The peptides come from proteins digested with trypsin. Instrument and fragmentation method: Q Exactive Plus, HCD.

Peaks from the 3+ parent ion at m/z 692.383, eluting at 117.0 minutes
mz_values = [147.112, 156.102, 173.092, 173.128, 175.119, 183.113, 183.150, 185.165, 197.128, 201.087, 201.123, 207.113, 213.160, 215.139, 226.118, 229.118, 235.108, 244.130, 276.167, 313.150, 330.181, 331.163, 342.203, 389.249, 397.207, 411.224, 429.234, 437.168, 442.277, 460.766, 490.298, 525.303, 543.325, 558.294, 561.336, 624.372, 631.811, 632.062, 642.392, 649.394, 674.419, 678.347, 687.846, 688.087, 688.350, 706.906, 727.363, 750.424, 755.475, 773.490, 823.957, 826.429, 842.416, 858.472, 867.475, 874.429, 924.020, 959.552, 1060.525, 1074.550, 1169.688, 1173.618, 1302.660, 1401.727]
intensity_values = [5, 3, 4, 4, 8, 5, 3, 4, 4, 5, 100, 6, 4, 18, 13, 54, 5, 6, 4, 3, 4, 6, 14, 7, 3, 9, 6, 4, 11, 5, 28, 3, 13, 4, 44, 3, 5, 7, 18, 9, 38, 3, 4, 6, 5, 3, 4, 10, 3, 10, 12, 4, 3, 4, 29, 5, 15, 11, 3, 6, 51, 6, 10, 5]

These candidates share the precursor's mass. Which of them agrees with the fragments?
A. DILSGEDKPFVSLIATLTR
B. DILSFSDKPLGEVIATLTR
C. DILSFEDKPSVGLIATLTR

B (DILSFSDKPLGEVIATLTR). Compare the matched b and y ions: 13 for A, 21 for B and 14 for C.

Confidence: 0.99
Explained peaks:
* 173.092 = int(AT)
* 175.119 = y1+
* 185.165 = int(VI-CO)
* 197.128 = int(TL-H2O)
* 201.123 = a2+
* 207.113 = int(SF-CO)
* 213.160 = int(VI)
* 215.139 = int(TL)
* 229.118 = b2+
* 235.108 = int(SF)
* 244.130 = int(DK)
* 276.167 = y2+
* 313.150 = int(SDK-H2O)
* 331.163 = int(SDK)
* 342.203 = b3+
* 389.249 = y3+
* 397.207 = int(PLGE)
* 411.224 = b4-H2O+
* 429.234 = b4+
* 437.168 = int(SFSD)
* 490.298 = y4+
* 543.325 = y5-H2O+
* 558.294 = b5-H2O+
* 561.336 = y5+
* 649.394 = y12++
* 674.419 = y6+
* 706.906 = y13++
* 750.424 = y14++
* 755.475 = y7-H2O+
* 773.490 = y7+
* 823.957 = y15++
* 858.472 = y16-H2O++
* 867.475 = y16++
* 924.020 = y17++
* 959.552 = y9+
* 1169.688 = y11+
* 1173.618 = b11+
* 1302.660 = b12+
* 1401.727 = b13+